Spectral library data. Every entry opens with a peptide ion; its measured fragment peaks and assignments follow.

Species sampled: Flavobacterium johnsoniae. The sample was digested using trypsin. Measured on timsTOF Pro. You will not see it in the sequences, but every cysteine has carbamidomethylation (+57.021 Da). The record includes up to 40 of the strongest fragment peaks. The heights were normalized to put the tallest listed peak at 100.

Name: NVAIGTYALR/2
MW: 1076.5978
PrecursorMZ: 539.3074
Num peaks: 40
214.115 10 b2
254.185 4
267.140 6 b3-18
268.149 4
285.145 10
285.155 24 b3
359.238 2 y3
370.215 3
370.240 5
398.239 3 b4
419.232 4
423.751 3 y8-18(2+)
464.217 4
475.254 4
487.276 6
492.267 4
522.301 7 y4
523.309 8
530.781 3
530.796 3 parent-17(2+)
550.323 4
559.270 4
623.353 6 y5
662.363 8 y6-18
665.354 3
680.374 83 y6
680.417 2
686.473 2
690.370 3
749.432 2
793.461 43 y7
794.480 18
807.623 2
847.502 4
864.493 100 y8
874.484 3
904.476 2
973.550 7
974.554 8
975.520 2
Certainty: firm

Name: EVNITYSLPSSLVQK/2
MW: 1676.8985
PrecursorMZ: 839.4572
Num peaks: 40
311.169 4
325.149 16 b3-18
343.159 34 b3
374.240 4 y3
410.240 9
428.248 12 a4
438.234 6 b4-18
456.244 20 b4
474.228 5
521.272 8
522.257 4
539.279 20 b5-18
557.291 18 b5
574.354 4 y5
589.260 5
638.351 4
656.332 4
661.388 4 y6
674.339 4
684.336 7
685.319 4
692.362 4 a6
702.345 21 b6-18
720.355 9 b6
720.390 4
758.440 100 y7
771.361 5
789.374 8 b7-18
807.390 7 b7
829.445 5
871.524 22 y8
884.446 11
902.461 15 b8-18
920.474 7 b8
958.555 41 y9
1121.619 34 y10
1222.665 56 y11
1449.795 5 y13
1659.888 10
1677.902 11 parent
Certainty: firm